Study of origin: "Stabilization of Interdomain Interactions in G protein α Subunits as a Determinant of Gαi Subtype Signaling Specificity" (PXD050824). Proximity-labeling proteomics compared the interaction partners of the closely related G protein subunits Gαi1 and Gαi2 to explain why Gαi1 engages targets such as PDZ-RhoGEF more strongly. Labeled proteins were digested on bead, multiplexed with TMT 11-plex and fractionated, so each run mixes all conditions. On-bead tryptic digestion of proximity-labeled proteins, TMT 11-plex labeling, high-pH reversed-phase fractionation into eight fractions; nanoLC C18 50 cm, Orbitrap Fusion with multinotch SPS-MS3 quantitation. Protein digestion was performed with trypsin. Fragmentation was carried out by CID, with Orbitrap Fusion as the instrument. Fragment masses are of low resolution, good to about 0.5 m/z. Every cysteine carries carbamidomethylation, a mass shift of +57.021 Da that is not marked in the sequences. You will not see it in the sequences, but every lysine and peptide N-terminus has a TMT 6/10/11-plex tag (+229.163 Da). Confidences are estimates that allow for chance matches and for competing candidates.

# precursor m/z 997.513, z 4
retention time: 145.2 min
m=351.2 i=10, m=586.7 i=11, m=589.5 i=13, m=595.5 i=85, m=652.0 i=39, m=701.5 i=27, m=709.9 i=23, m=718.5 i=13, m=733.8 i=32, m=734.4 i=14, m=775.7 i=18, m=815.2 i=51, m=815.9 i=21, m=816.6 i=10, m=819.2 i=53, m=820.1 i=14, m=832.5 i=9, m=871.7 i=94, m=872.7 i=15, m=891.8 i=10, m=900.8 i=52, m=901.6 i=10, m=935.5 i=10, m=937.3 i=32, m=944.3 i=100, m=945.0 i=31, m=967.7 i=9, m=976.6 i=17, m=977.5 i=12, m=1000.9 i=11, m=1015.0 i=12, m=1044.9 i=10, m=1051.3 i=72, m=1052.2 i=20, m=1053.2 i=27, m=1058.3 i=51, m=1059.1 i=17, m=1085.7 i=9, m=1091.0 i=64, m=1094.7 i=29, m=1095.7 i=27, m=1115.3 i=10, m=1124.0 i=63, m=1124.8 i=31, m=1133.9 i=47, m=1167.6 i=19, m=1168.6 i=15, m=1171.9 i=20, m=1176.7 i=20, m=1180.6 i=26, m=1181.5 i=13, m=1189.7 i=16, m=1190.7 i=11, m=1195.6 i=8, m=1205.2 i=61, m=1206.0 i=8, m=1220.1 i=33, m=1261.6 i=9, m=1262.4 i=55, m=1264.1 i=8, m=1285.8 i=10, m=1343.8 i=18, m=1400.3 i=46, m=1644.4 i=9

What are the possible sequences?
{"RAEDYPIDLYYLMDLSYSMKDDLENVK": "99%"}

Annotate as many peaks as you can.
351.2 b4 2+, 589.5 y3, 595.5 b8 2+, 652.0 b9 2+, 701.5 b4 or y4-NH3, 709.9 y8 2+, 718.5 y4, 733.8 b10 2+, 775.7 y9 2+, 815.2 b11 2+, 819.2 y10 2+, 871.7 b12 2+, 900.8 y11 2+, 937.3 b13 2+, 944.3 y12 2+, 1000.9 y13 2+, 1051.3 b15 2+, 1053.2 b22 3+, 1058.3 y14 2+, 1085.7 b16-H2O 2+, 1091.0 b23 3+, 1094.7 b16 2+, 1124.0 y15 2+, 1133.9 b24 3+, 1189.7 b8, 1190.7 b8 13C, 1261.6 y17 2+

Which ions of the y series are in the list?
y3, y4, y8, y9, y10, y11, y12, y13, y14, y15 and y17.